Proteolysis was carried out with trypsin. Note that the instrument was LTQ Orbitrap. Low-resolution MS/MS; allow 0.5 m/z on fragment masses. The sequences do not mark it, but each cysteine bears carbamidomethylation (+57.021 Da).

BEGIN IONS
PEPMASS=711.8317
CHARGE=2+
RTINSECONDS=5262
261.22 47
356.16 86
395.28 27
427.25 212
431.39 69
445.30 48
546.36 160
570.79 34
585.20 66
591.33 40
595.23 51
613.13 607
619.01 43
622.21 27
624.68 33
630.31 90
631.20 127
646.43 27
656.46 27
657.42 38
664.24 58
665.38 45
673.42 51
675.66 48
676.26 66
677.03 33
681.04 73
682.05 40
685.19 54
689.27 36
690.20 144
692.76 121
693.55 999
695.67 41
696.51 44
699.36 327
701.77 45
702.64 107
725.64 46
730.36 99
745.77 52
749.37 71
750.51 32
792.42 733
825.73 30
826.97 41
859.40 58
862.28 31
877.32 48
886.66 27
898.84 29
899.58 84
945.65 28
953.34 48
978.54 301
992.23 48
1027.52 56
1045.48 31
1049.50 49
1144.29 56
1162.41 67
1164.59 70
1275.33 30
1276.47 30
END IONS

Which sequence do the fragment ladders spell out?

The uncharged mass of the precursor at m/z 711.8317 (2+) is 1421.649 Da.

y ladder (C-terminus first), start = water + proton (19.018):
y2 261.22: +242.20 = perhaps E + L/I, or K/Q + N (order unknown)
y4 431.39: +170.17 = perhaps A + V, or G + L/I (order unknown)
y5 546.36: +114.97 = D
y6 693.55: +147.19 = F
y7 792.42: +98.87 = V
y8 978.54: +186.12 = W
y9 1049.50: +70.96 = A
y10 1164.59: +115.09 = D
Gap from the last y ion to MH+: 258.07 = a gap consistent with E + E

b series, reading in from the N-terminus, initial value a proton (1.007):
b? 445.30: +444.29 = an unresolved gap
b? 631.20: +185.90 = W
b? 730.36: +99.16 = V
b? 877.32: +146.96 = F
b? 1162.41: +285.09 = perhaps E + R, or V + W (order unknown)
From the final b ion to the whole peptide (MH+ minus water): 242.24 = perhaps E + L/I, or K/Q + N (order unknown)

Result: (258.07 Da)DAWVFD(170.17 Da)(242.20 Da), incomplete where a mass is shown.

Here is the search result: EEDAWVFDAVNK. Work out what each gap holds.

EE accounts for the 258.07 gap (calc. 258.085).
AV accounts for the 170.17 gap (calc. 170.106).
NK accounts for the 242.20 gap (calc. 242.138).
Peptide mass: 1421.646 Da (calculated).

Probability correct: 0.99
Ion assignments:
  261.22 y2
  356.16 b3-H2O
  427.25 b4-H2O
  431.39 y4
  445.30 b4
  546.36 y5
  613.13 b5-H2O
  631.20 b5
  693.55 y6
  702.64 p-H2O^2+
  730.36 b6
  792.42 y7
  859.40 b7-H2O
  877.32 b7
  978.54 y8
  1045.48 b9-H2O
  1049.50 y9
  1162.41 b10
  1164.59 y10